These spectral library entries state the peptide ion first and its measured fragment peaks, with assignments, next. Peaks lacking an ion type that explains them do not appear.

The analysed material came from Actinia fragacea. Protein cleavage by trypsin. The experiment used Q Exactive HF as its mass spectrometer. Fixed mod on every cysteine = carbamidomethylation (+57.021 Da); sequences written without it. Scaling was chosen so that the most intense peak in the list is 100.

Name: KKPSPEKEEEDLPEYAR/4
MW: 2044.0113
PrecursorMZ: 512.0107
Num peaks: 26
102.055 7 Imm-E
129.102 54 b2^2
136.076 14 Imm-Y
157.097 4 PS-28 internal
175.119 20 y1
185.092 6 PS internal
199.107 13 PE-28 internal
227.102 15 PE internal
229.129 5 y2-17
240.170 5 b2-17
246.156 6 y2
257.197 19 b2
258.144 10 EK internal
309.156 5 y5-18^2
318.160 71 y5^2
409.219 40 y3
433.213 7 b11^3
520.250 10 y4-18
538.261 49 y4
591.804 5 b10^2
635.313 100 y5
640.310 6 b11-18^2
640.806 7 b11-17^2
649.315 39 b11^2
705.859 9 b12^2
706.359 11 b12^2 M+1
Probability: 0.99